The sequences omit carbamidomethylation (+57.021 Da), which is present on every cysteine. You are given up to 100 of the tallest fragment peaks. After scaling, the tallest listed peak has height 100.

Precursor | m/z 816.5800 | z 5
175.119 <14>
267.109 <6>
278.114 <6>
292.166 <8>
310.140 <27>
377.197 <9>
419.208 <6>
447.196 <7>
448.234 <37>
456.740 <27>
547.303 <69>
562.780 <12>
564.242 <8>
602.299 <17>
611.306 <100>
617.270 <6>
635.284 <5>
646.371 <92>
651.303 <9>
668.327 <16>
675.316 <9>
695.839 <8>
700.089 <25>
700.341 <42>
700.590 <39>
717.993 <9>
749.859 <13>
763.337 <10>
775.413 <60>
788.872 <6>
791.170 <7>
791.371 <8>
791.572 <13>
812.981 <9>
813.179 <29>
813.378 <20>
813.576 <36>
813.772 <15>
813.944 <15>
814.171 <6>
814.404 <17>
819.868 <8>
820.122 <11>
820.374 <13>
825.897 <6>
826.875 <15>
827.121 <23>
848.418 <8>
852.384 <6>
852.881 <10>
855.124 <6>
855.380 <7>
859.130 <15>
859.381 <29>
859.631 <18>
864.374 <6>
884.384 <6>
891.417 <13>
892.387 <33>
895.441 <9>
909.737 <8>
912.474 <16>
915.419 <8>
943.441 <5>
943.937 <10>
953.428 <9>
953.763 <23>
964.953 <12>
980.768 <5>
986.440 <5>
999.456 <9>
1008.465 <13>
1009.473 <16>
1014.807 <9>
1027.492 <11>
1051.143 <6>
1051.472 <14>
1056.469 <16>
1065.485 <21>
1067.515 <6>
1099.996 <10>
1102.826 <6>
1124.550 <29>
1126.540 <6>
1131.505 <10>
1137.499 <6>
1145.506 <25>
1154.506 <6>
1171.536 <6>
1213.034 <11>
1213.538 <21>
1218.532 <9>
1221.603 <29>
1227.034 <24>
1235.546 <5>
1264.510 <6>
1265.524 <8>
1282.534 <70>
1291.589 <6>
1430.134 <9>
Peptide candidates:
1) EYRDAQEFGADVRLMFSNCYKYNPPDHEVVAMAR (prob. 0.99)
Modified residues: only the fixed ones
Formula: C178H264N50O55S3
Theoretical neutral mass: 4077.8560 Da
Precursor mass error: +1.9 ppm
Bonds covered: 24 of 33
Source protein: Bromodomain-containing protein 4 (BRD4, O60885)
Residues: 411-444
Order taken from the database: E1-D4, F8-D11, V12-L14, M32-A33
Fragment annotation: [(175.119, "y1"), (377.197, "y3"), (448.234, "y4"), (547.303, "y5"), (646.371, "y6"), (775.413, "y7"), (912.474, "y8"), (456.740, "y8²⁺"), (1027.492, "y9"), (1124.550, "y10"), (562.780, "y10²⁺"), (1221.603, "y11"), (611.306, "y11²⁺"), (668.327, "y12²⁺"), (749.859, "y13²⁺"), (895.441, "y15²⁺"), (564.242, "b4"), (635.284, "b5"), (763.337, "b6"), (892.387, "b7"), (1282.534, "b11"), (825.897, "b14²⁺"), (891.417, "b15²⁺"), (964.953, "b16²⁺"), (1008.465, "b17²⁺"), (1065.485, "b18²⁺"), (1145.506, "b19²⁺"), (1227.034, "b20²⁺"), (915.419, "b22³⁺"), (953.428, "b23³⁺"), (1056.469, "b26³⁺"), (602.299, "y11-H2O²⁺"), (617.270, "b5-H2O"), (999.456, "b17-H2O²⁺"), (1218.532, "b20-NH3²⁺"), (812.981, "prec-H2O⁵⁺"), (813.179, "prec-NH3⁵⁺"), (267.109, "HE internal"), (278.114, "YN internal"), (292.166, "YK internal"), (310.140, "PPD internal"), (447.196, "PPDH internal"), (813.378, "prec-NH3⁵⁺ isotope"), (813.576, "prec-NH3⁵⁺ 2nd isotope"), (813.772, "prec-NH3⁵⁺ 3rd isotope"), (953.763, "b23³⁺ isotope")]

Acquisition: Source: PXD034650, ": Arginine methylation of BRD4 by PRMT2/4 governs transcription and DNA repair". Biological source: Homo sapiens. Sample conditions: strain: HEK293T; material: Myc-BRD4 immunoprecipitate gel band; genotype: overexpression of Myc-BRD4. enzyme=trypsin. These are HCD spectra acquired on Orbitrap Fusion Lumos.